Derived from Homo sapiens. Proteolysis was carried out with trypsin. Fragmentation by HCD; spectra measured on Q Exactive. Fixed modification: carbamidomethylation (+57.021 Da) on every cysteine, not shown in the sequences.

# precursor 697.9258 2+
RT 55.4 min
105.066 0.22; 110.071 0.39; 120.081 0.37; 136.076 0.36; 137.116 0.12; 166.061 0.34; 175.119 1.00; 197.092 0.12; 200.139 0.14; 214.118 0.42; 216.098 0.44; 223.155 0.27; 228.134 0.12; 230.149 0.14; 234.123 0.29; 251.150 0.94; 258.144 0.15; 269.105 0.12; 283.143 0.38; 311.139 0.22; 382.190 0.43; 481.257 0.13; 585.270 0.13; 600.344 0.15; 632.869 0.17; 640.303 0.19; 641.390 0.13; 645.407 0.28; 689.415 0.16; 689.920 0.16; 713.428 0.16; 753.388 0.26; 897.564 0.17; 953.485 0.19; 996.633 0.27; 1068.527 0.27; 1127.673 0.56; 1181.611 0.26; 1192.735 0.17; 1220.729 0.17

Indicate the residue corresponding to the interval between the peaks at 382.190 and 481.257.
The distance between the peaks is 99.067, which fits the residue mass of valine (V), 99.068.

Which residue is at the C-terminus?
Arginine [R].

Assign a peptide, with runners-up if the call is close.
LHMVLRPFLLR (confident, 99%)

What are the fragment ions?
{"immonium H": 110.07, "immonium F": 120.08, "y1": 175.12, "a2": 223.16, "b2": 251.15, "int HM": 269.11, "b3": 382.19, "b4": 481.26, "y10-NH3++": 632.87, "y5": 645.41, "parent-NH3++": 689.42, "parent-NH3++ 13C": 689.92, "y7-NH3": 897.56, "y8-NH3": 996.63, "y9-NH3": 1127.67, "a10": 1192.74, "b10": 1220.73}